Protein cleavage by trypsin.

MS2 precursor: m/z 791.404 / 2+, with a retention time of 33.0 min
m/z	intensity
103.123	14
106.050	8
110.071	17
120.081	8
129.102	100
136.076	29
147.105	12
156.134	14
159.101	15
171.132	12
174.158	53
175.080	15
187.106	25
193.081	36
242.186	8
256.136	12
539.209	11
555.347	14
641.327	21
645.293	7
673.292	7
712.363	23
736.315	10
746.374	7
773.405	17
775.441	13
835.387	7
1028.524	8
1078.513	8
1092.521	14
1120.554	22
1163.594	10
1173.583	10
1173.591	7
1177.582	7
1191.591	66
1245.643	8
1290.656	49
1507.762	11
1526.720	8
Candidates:
- LKDVVGYTEDAVVSS	0.99
Molecular formula: C69H112N16O26
Calculated monoisotopic mass: 1580.7934 Da
Explained intensity: 36%
Cleavages seen: 8 of 14
Termini: one end was not made by the enzyme
Order not fixed by the main ion series: L1-K2, D3-V5, G6-Y7, T8-D10
Assigned peaks: 106.05: y1+ +S; 193.08: y2+ +S; 242.19: b2+ +LK; 555.35: b5+ +DVV; 775.44: b7+ +GY; 1120.55: b10+ +TED; 1191.59: b11+ +A; 1290.66: b12+ +V; 1173.58: b11-H2O+; 1163.59: a11+; 136.08: imm. Y